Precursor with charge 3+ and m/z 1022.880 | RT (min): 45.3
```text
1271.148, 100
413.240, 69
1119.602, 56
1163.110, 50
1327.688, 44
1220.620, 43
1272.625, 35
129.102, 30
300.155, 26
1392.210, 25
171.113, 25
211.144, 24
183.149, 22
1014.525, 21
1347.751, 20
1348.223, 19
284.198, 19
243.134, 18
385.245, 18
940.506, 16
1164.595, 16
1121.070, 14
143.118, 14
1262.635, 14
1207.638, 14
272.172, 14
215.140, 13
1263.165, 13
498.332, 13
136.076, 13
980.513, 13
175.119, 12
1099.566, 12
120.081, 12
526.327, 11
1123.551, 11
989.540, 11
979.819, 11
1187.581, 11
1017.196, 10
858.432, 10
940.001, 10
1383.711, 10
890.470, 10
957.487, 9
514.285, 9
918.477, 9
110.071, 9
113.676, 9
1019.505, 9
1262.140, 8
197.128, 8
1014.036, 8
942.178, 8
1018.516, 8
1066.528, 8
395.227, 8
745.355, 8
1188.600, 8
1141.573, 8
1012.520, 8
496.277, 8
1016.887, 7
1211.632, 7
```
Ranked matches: {"IGIEITDSPYVVTNMRIMTKMGEQVLK": "more likely than not, 70%", "IGIEITDSPYVVVNM[+15.9949]RIMTKMGENVLK": "less likely, 15%"}
More than one peptide fits the precursor and some of the fragments.
Interpreted peaks (top candidate): [(129.10, "y1-18"), (136.08, "imm Y"), (143.12, "a2"), (171.11, "b2"), (197.13, "int. IT-18"), (215.14, "int. IT"), (243.13, "int. IE"), (284.20, "b3"), (300.16, "int. GIE"), (385.25, "a4"), (395.23, "b4-18"), (413.24, "b4"), (498.33, "a5"), (526.33, "b5"), (890.47, "y15^2"), (940.00, "y16^2"), (940.51, "y16^2 13C"), (989.54, "y17^2"), (1017.20, "precursor-17^3"), (1119.60, "y19^2"), (1163.11, "y20^2"), (1164.60, "y10"), (1188.60, "b11"), (1211.63, "y21-18^2"), (1220.62, "y21^2"), (1262.14, "y22-18^2"), (1262.64, "y22-17^2"), (1271.15, "y22^2"), (1327.69, "y23^2"), (1383.71, "y24-17^2"), (1392.21, "y24^2")]

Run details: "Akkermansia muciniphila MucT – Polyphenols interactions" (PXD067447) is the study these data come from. Organism: Akkermansia muciniphila ATCC BAA-835. Digestion: trypsin. MS/MS on Orbitrap Exploris 480, fragmentation by HCD.